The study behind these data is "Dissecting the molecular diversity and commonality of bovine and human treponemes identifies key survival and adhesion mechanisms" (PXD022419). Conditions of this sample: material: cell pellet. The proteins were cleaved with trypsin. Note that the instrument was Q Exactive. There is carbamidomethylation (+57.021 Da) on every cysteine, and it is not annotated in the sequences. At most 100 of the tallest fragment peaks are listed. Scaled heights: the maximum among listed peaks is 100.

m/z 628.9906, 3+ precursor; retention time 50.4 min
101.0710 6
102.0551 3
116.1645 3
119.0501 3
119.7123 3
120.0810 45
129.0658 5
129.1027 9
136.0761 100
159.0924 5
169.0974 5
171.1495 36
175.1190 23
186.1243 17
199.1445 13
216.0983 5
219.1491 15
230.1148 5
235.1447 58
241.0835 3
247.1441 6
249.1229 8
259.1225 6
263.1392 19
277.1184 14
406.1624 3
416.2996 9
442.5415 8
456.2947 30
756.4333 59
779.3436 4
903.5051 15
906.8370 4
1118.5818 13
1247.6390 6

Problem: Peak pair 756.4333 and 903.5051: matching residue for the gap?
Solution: The residue matching the gap of 147.0718 is phenylalanine (F), residue mass 147.0684.

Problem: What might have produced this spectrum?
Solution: YVVFEESQFPQDKIR, 99%

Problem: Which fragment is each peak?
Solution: {"101.07": "imm(Q)", "102.06": "imm(E)", "120.08": "imm(F)", "136.08": "imm(Y)", "171.15": "VV-CO internal", "175.12": "y1", "199.14": "VV internal", "216.10": "SQ internal", "219.15": "VF-CO internal", "235.14": "a2", "247.14": "VF internal", "249.12": "FE-CO internal", "263.14": "b2", "277.12": "FE internal", "406.16": "FEE internal", "416.30": "y3", "756.43": "y6", "903.51": "y7", "1247.64": "y10"}

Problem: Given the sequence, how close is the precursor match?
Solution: Since the calculated m/z is 628.9879, the error works out to +4.3 ppm.

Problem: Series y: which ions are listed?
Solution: y1, y3, y6, y7 and y10.

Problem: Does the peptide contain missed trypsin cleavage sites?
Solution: Cleavage was missed after K13, for a total of 1.